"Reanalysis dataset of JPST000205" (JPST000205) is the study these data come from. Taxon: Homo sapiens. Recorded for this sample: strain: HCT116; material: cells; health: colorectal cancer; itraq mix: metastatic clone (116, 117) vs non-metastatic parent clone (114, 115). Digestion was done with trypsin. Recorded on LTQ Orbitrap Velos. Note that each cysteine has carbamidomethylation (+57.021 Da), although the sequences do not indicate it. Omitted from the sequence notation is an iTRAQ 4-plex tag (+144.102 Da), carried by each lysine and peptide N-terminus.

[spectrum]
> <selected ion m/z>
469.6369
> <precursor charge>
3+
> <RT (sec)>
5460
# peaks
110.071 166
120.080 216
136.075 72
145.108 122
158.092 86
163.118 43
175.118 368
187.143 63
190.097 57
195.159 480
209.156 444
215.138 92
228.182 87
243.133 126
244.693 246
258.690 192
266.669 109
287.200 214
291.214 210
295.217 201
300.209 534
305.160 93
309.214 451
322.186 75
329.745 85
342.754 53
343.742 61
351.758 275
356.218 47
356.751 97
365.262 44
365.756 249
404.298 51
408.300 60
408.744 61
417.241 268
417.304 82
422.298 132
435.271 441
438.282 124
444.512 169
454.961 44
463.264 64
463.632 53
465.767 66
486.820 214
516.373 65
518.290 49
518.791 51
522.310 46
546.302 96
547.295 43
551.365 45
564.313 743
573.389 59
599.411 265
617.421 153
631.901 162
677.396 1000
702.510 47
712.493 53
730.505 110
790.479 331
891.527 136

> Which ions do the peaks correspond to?
m/z 175.118: y1+ +R
m/z 322.186: y2+ +F
m/z 435.271: y3+ +L
m/z 564.313: y4+ +E
m/z 677.396: y5+ +L
m/z 790.479: y6+ +I
m/z 891.527: y7+ +T
m/z 417.304: b1+ +K
m/z 209.156: b1++
m/z 516.373: b2+ +V
m/z 258.690: b2++
m/z 617.421: b3+ +T
m/z 309.214: b3++
m/z 730.505: b4+ +I
m/z 365.756: b4++
m/z 422.298: b5++ +L
m/z 486.820: b6++ +E
m/z 158.092: y1-NH3+
m/z 305.160: y2-NH3+
m/z 546.302: y4-H2O+
m/z 599.411: b3-H2O+
m/z 300.209: b3-H2O++
m/z 712.493: b4-H2O+
m/z 356.751: b4-H2O++
m/z 702.510: a4+
m/z 463.632: precursor-H2O+++
m/z 187.143: int. TI-CO
m/z 215.138: int. TI
m/z 243.133: int. LE
m/z 356.218: int. ILE
m/z 120.080: immonium F
m/z 145.108: whole tag

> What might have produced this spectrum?
#1 KVTILELFR, probability 99%